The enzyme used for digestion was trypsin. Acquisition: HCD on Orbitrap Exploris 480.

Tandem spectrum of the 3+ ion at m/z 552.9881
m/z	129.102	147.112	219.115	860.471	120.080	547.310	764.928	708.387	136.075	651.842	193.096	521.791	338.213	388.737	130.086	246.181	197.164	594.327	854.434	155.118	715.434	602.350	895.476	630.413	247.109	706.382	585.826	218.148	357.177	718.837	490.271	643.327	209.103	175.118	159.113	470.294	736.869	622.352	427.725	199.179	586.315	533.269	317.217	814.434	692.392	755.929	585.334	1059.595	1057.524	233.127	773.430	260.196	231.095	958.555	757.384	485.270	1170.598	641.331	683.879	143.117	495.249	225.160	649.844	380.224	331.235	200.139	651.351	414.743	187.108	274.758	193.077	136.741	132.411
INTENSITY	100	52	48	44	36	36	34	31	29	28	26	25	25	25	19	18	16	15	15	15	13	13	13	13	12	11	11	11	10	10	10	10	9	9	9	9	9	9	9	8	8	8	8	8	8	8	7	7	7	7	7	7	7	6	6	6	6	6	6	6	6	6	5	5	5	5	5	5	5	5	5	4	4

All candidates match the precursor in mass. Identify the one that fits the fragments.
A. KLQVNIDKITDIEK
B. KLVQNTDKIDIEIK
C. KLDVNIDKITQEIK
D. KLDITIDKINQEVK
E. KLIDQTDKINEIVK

Option E: KLIDQTDKINEIVK.

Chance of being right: 99%
Explained peaks: 147.11 y1, 246.18 y2, 602.35 y5, 715.43 y6, 958.56 y8, 1059.60 y9, 594.33 y10 2+, 651.84 y11 2+, 708.39 y12 2+, 764.93 y13 2+, 470.29 b4, 814.43 b7, 585.33 b10 2+, 649.84 b11 2+, 706.38 b12 2+, 755.93 b13 2+, 129.10 y1-H2O, 130.09 y1-NH3, 521.79 y9-NH3 2+, 585.83 y10-NH3 2+, 643.33 y11-NH3 2+, 225.16 b2-NH3, 641.33 b11-NH3 2+, 547.31 p-NH3 3+, 357.18 int. IDQ, 485.27 int. KINE